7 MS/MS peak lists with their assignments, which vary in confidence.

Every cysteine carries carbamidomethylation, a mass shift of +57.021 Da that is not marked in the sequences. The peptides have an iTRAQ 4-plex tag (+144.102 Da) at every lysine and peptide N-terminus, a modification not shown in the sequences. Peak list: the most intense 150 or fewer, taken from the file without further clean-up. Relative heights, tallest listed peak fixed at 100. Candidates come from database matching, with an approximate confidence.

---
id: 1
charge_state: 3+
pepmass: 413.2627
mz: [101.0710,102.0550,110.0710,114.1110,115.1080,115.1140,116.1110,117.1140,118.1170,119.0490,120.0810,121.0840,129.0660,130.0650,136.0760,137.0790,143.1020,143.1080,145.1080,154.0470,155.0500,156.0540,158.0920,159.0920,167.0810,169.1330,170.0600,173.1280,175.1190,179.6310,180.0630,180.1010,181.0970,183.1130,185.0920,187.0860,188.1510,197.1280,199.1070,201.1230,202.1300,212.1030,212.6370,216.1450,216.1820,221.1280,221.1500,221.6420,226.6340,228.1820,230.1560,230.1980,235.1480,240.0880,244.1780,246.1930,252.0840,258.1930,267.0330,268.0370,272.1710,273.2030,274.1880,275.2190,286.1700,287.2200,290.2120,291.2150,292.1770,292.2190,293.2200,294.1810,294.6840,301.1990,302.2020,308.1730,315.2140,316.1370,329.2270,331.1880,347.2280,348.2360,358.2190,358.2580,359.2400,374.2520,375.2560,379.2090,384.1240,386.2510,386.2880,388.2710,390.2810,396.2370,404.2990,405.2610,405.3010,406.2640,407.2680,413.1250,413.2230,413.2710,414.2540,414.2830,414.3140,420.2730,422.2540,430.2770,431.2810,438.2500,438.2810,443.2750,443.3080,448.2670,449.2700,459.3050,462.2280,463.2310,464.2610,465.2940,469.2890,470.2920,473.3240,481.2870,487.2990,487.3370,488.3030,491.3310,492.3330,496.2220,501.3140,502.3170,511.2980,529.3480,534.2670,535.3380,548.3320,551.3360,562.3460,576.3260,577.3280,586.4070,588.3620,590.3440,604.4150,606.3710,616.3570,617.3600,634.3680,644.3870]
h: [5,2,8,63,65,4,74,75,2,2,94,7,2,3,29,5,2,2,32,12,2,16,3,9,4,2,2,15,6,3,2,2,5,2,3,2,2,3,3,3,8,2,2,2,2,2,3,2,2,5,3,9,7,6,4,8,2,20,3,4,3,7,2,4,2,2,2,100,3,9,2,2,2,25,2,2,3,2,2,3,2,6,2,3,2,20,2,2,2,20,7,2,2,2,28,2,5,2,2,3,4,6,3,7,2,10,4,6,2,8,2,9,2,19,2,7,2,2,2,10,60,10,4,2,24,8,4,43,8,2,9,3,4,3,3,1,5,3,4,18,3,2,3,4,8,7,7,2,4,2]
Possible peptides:
- LQTFLSLK: probable
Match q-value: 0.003
Neutral mass: 1236.766 Da
Labelled peaks:
  101.0710 imm Q
  114.1110 tag reporter
  115.1080 tag reporter
  115.1140 tag reporter
  116.1110 tag reporter
  117.1140 tag reporter
  118.1170 tag reporter 13C
  120.0810 imm F
  121.0840 imm F 13C
  145.1080 cleaved tag
  173.1280 internal LS-CO
  183.1130 internal LS-H2O
  201.1230 internal LS
  230.1980 a1
  258.1930 b1
  273.2030 y1-H2O
  274.1880 y1-NH3
  291.2150 y1
  292.2190 y1 13C
  293.2200 y1 13C2
  358.2580 a2
  386.2510 b2
  386.2880 y2-H2O
  404.2990 y2
  405.3010 y2 13C
  459.3050 a3
  469.2890 b3-H2O
  470.2920 b3-H2O 13C
  473.3240 y3-H2O
  487.2990 b3
  488.3030 b3 13C
  491.3310 y3
  492.3330 y3 13C
  586.4070 y4-H2O
  604.4150 y4
  606.3710 a4
  616.3570 b4-H2O
  617.3600 b4-H2O 13C
  634.3680 b4

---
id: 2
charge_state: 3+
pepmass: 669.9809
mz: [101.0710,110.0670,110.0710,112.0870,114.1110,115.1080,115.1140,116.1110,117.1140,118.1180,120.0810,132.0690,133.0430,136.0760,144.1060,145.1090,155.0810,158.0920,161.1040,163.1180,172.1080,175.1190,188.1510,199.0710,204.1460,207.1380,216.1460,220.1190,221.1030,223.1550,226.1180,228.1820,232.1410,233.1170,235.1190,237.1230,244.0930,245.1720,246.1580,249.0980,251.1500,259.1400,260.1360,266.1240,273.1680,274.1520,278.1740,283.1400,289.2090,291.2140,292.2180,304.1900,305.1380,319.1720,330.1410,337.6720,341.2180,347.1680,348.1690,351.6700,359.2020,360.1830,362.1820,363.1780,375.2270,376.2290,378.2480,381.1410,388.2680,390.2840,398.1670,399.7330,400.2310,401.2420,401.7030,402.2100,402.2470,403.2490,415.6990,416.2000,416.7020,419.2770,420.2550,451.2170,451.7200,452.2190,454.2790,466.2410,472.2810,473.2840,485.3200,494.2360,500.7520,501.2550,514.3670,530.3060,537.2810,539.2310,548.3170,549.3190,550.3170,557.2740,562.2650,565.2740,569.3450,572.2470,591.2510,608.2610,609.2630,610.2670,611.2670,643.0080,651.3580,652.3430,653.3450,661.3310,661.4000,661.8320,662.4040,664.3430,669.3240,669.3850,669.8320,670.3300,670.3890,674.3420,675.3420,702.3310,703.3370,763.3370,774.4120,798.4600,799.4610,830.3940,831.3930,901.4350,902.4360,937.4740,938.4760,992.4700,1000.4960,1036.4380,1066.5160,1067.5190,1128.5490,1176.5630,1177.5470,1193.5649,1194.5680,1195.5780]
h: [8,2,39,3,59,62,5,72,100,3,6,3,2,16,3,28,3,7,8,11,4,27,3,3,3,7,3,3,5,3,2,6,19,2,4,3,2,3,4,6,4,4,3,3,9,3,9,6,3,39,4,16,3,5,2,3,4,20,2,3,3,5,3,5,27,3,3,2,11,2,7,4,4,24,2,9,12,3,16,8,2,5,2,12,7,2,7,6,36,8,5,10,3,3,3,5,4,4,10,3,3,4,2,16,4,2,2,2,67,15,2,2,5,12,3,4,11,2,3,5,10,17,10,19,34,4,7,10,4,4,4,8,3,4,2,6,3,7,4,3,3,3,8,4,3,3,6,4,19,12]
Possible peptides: no peptide assigned
Neutral mass: 2006.921 Da

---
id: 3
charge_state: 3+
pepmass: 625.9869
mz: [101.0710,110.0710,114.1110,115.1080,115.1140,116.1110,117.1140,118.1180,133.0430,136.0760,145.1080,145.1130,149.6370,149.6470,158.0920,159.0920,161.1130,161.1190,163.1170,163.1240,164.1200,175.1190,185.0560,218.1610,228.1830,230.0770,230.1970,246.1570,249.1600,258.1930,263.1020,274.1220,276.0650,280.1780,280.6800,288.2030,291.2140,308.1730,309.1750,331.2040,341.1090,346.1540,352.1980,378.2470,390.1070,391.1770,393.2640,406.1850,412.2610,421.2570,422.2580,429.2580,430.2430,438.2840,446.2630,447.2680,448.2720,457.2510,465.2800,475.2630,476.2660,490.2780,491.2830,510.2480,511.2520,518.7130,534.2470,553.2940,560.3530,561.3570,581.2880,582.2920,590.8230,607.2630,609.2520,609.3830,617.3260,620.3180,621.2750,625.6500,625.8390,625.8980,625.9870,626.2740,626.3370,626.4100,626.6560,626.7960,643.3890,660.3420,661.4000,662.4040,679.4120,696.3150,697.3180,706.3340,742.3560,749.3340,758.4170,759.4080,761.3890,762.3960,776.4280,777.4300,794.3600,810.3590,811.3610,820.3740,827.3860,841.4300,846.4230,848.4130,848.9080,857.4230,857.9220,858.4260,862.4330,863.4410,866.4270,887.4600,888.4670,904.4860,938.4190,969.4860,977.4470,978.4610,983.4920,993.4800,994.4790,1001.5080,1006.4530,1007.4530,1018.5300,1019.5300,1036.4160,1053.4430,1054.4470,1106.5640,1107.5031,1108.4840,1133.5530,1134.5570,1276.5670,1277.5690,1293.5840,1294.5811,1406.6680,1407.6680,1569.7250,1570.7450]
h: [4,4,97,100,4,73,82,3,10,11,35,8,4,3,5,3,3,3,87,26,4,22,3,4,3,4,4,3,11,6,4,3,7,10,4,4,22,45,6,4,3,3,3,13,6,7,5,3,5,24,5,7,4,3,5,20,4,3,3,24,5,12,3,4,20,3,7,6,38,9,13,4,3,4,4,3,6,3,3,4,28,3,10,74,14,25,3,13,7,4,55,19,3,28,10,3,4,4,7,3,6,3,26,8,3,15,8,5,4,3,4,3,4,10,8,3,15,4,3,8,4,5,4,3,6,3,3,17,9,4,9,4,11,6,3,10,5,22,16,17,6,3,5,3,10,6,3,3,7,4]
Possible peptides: not identified
Neutral mass: 1874.939 Da

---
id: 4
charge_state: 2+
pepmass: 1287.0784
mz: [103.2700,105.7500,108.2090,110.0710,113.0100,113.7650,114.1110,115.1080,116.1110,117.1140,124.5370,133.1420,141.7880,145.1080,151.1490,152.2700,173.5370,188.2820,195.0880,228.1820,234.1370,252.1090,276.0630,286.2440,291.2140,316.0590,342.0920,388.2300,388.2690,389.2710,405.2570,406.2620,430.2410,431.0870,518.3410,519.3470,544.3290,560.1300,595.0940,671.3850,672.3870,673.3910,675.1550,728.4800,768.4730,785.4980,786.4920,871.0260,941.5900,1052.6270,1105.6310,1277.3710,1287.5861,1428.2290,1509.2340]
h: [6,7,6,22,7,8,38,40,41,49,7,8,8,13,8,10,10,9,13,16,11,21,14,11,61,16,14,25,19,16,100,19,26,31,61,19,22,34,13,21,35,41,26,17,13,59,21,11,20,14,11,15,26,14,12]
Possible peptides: no peptide assigned
Neutral mass: 2572.142 Da

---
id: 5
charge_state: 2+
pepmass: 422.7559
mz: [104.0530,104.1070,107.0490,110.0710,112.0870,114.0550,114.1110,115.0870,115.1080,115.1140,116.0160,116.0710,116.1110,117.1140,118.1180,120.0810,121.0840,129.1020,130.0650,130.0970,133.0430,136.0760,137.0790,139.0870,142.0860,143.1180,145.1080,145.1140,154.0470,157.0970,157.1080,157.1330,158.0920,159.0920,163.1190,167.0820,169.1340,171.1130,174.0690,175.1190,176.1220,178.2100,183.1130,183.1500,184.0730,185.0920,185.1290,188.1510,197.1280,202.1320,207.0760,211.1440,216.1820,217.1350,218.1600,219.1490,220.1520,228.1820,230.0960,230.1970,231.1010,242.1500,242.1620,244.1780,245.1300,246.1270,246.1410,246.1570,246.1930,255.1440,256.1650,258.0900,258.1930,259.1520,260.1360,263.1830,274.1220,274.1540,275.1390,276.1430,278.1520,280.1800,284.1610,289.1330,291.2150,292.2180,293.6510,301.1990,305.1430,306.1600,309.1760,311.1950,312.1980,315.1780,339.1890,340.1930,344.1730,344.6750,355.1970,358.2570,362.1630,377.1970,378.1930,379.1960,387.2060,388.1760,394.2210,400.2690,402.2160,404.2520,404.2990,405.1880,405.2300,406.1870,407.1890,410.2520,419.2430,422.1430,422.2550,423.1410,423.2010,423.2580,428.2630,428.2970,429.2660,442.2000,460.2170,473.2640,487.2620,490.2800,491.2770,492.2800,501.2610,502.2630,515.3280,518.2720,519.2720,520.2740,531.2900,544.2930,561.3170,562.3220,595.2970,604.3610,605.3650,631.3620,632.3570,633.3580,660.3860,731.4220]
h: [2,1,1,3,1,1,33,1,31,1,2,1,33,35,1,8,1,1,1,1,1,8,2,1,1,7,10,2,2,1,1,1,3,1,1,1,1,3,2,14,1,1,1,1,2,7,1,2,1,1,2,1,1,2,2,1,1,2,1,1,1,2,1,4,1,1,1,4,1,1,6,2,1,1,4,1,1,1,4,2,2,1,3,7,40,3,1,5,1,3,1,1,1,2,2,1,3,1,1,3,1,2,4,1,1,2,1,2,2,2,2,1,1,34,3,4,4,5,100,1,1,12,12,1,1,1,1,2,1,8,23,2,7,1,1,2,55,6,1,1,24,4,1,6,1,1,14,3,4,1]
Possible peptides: unknown
Neutral mass: 843.497 Da

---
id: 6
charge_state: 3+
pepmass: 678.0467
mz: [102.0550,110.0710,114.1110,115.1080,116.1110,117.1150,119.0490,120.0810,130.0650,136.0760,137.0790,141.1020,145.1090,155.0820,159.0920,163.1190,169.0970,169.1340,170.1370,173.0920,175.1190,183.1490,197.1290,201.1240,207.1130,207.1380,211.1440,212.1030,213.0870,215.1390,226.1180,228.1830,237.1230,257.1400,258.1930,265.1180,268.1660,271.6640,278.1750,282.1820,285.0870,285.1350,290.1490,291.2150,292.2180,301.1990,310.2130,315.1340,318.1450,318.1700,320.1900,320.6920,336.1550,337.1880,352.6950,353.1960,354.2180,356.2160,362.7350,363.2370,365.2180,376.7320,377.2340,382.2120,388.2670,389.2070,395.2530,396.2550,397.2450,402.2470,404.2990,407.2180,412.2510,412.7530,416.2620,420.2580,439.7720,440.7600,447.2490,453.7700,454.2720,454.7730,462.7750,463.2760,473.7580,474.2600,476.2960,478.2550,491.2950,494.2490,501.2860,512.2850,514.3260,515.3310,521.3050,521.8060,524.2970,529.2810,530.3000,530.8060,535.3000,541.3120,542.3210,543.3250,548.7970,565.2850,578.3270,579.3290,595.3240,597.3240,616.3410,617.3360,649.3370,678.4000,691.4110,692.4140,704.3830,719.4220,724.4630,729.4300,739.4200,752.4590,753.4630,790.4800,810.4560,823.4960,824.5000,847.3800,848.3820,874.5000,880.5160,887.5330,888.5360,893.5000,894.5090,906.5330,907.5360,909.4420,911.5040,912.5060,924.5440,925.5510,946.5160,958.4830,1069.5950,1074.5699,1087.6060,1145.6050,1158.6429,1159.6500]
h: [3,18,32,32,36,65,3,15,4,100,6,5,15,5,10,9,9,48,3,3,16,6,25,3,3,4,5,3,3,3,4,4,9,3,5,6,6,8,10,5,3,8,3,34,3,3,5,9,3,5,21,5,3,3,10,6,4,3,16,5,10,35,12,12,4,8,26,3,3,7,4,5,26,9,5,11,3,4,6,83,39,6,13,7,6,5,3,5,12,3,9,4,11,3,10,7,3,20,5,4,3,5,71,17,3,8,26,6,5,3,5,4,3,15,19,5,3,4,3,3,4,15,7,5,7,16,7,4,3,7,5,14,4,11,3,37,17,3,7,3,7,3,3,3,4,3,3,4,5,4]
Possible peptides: not identified
Neutral mass: 2031.118 Da

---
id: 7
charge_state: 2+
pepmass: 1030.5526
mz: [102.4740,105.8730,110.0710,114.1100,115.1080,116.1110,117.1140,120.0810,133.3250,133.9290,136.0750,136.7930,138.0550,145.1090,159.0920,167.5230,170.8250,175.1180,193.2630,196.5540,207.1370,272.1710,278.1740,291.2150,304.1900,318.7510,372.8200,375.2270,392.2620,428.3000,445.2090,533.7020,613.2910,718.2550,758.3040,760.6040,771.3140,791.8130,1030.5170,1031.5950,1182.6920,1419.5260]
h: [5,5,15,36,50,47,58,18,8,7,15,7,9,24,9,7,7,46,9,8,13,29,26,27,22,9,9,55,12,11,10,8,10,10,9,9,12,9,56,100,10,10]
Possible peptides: not identified
Neutral mass: 2059.091 Da

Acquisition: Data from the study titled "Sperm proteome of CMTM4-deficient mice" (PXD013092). Sample origin: Mus musculus. Experimental condition: material: sperm; itraq mix: Cmtm4 knockout and wild type. Peptides were generated by digestion with trypsin. Spectrometer: Q Exactive.